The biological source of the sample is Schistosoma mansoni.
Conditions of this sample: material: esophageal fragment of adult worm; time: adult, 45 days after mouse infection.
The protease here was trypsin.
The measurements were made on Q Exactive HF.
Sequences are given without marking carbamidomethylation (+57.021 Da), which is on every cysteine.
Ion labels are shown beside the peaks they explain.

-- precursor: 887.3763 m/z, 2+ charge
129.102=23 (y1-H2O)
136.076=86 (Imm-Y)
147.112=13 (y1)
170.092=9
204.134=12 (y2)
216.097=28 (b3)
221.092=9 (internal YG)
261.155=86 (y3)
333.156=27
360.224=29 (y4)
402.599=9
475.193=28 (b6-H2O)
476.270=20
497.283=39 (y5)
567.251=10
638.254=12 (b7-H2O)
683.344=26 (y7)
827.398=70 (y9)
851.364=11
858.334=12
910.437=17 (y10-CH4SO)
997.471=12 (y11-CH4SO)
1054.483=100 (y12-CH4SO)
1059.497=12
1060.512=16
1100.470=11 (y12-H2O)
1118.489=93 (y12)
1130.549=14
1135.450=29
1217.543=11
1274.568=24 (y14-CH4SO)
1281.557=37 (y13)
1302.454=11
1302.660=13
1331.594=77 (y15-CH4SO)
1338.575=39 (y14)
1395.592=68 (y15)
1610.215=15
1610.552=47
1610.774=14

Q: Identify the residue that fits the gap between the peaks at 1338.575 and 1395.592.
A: Observed difference: 57.017. Matching residue: glycine (G). Residue mass: 57.021.

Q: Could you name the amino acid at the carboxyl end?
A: Residue: lysine (K).

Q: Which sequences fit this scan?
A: GGTYGGYGSM[+15.9949]GSGEHVGGK - near certain, 99%

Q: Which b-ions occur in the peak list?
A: b3.

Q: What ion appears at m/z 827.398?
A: For m/z 827.398, the assignment is y9: the last 9 residues (GSGEHVGGK), charge 1+.